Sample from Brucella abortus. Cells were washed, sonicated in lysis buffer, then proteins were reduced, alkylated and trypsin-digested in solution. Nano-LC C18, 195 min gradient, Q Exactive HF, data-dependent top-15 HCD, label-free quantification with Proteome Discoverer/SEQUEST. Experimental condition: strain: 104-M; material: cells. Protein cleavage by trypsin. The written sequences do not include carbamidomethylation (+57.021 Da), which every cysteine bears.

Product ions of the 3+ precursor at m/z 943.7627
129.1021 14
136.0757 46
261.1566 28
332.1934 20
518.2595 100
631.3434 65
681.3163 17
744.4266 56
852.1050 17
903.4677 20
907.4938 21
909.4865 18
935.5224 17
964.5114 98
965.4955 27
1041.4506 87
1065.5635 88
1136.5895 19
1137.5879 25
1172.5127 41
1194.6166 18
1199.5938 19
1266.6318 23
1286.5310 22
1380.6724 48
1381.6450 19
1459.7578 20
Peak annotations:
261.16 y2
332.19 y3
518.26 y5
631.34 y6
744.43 y7
907.49 y8
964.51 y9
1065.56 y10
1136.59 y11
1380.67 y13
681.32 b7
1041.45 b10
1172.51 b11
129.10 y1-H2O
136.08 imm Y
1137.59 y11 iso1
Sequence: MGIHGNATCVMNYDEATGYLIGEANK 0.99
PTMs: only the fixed ones; Error: +3.4 ppm; Share of listed intensity explained: 78%; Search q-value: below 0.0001; Species: Brucella abortus; Precursor neutral mass: 2828.266 Da; Order taken from the database: M1-A7, T8-V10, N12-Y13, D14-E15, G22-E23, N25-K26